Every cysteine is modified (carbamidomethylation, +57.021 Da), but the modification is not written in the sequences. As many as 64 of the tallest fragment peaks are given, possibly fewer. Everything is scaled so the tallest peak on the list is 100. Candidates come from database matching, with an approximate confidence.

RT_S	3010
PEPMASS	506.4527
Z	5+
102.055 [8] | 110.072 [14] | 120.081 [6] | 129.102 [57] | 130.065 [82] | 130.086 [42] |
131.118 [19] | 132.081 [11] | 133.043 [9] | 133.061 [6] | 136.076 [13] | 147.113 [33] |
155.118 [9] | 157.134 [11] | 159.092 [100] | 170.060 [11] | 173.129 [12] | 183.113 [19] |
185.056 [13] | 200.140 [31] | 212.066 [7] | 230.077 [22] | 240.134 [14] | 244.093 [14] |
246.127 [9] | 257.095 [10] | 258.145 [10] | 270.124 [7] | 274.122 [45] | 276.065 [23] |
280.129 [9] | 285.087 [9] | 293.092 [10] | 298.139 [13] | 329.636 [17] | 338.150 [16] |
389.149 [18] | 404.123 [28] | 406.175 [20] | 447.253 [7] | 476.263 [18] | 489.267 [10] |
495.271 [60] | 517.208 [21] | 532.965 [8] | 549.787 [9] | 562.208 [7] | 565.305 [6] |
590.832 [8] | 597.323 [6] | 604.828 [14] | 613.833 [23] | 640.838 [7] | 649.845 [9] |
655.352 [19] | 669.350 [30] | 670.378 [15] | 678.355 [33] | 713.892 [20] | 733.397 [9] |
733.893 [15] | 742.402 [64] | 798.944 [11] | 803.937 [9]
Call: ICDQWDNLGSLTHSRREALEK (90%)
Molecular formula: C106H170N34O36S
Calculated monoisotopic mass: 2527.2238 Da
Matched intensity: 57%
Backbone bonds with an ion: 9 of 20
Species: Mus musculus
Neutral mass: 2527.227 Da
Order not shown by the fragments: I1-C2, W5-N7, T12-E20
Labelled peaks: W immonium (159.092), y13(2+) (742.402), y13(3+) (495.271), y1-18 (129.102), b2 (274.122), y1-17 (130.086), y1 (147.113), int(CDQ) (404.123), int(CD) (276.065), y10(2+) (613.833), int(DN) (230.077), b4 (517.208), y12(2+) (713.892), y12(3+) (476.263), b3 (389.149), y11(2+) (670.378), y13-17(2+) (733.893), int(DQ) (244.093), H immonium (110.072), y10-18(2+) (604.828), y14(2+) (798.944), y2-18 (258.145), y13-18(2+) (733.397), C(cam) immonium (133.043), a2 (246.127), E immonium (102.055), y14(3+) (532.965), y11(3+) (447.253)

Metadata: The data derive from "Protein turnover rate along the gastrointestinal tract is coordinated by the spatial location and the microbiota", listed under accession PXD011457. Species of origin: Mus musculus. Conditions of this sample: fraction: SAX fraction pH 3. Cleavage enzyme: trypsin. Acquired with HCD fragmentation.